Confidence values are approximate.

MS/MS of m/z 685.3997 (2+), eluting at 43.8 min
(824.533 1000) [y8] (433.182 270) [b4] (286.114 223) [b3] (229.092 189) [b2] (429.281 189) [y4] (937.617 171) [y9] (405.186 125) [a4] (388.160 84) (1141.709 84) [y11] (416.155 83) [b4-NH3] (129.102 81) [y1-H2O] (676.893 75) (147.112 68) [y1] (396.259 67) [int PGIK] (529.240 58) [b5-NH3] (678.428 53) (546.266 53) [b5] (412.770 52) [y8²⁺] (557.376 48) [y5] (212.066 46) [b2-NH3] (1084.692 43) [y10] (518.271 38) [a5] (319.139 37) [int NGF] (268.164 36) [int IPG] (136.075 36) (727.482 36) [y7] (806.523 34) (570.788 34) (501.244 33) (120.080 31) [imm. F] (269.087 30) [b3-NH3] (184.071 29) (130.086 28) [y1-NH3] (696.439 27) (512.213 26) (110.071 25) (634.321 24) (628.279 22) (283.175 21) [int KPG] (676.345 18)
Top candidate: NNGFIPGIKPGKK
Assignment confidence: confident, 99%
Next best: none
Chemical formula: C63H104N18O16; Bond coverage: 8 of 12; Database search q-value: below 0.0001; Precursor neutral mass: 1368.785 Da; Order taken from the database: G7-I8, P10-K12

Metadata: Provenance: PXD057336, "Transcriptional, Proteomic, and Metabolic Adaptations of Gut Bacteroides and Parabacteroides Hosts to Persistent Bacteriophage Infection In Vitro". Proteins were proteolysed with trypsin. Fragmentation: HCD; instrument: Orbitrap Exploris 480.